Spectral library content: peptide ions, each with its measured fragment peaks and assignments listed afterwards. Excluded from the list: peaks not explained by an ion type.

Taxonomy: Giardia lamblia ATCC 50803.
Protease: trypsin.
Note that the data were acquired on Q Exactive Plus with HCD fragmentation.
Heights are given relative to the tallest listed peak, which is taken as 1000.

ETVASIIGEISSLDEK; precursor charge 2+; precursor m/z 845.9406
  129.102  45 = y1-18
  147.113  52 = y1
  171.113  42 = VA internal
  173.128  58 = TV-28 internal
  201.124  76 = TV internal
  203.103  58 = a2
  213.087  283 = b2-18
  231.097  163 = b2
  243.134  43 = EI internal
  254.150  60 = TVA-18 internal
  258.145  91 = y2-18
  272.160  64 = TVA internal
  276.155  97 = y2
  300.156  63 = IGE internal
  312.156  480 = b3-18
  330.166  271 = b3
  383.192  184 = b4-18
  391.183  127 = y3
  401.201  116 = b4
  470.223  238 = b5-18
  488.236  62 = b5
  504.267  69 = y4
  583.309  223 = b6-18
  591.299  171 = y5
  601.318  52 = b6
  678.329  291 = y6
  696.393  61 = b7-18
  791.415  183 = y7
  920.460  125 = y8
  977.479  1000 = y9
  1090.562  807 = y10
  1203.645  214 = y11
  1290.680  333 = y12
  1361.719  237 = y13
Confidence: 0.99

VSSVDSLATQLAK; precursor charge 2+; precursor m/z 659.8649
  101.071  296 = imm. Q
  129.102  570 = y1-18
  130.086  242 = y1-17
  147.113  439 = y1
  159.113  1000 = a2
  169.097  288 = b2-18
  187.108  828 = b2
  201.123  294 = y2-17
  218.150  223 = y2
  256.129  871 = b3-18
  302.134  146 = SVD internal
  331.234  162 = y3
  389.167  144 = SSVD internal
  560.342  335 = y5
  631.378  606 = y6
  744.461  325 = y7
  831.500  413 = y8
  946.520  999 = y9
  1045.594  199 = y10
  1132.620  370 = y11
  1219.653  214 = y12
Confidence: 0.99

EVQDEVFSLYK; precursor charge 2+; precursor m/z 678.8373
  101.071  434 = imm. Q
  102.055  161 = a1
  120.081  470 = imm. F
  129.102  388 = y1-18
  130.087  202 = y1-17
  136.076  318 = imm. Y
  147.113  465 = y1
  201.123  1000 = a2
  211.108  278 = b2-18
  216.097  102 = QD-28 internal
  227.067  84 = DE-18 internal
  228.134  140 = VQ internal
  229.118  333 = b2
  244.093  152 = QD internal
  245.076  108 = DE internal
  310.177  214 = y2
  339.167  192 = b3-18
  423.260  71 = y3
  447.259  105 = VFSL internal
  454.193  155 = b4-18
  510.293  262 = y4
  555.777  209 = y9-18^2+
  639.352  68 = y5-18
  657.360  351 = y5
  670.323  190 = precursor-17^2+
  756.431  179 = y6
  1000.498  281 = y8
  1111.532  122 = y9-17
  1128.558  145 = y9
Confidence: 0.99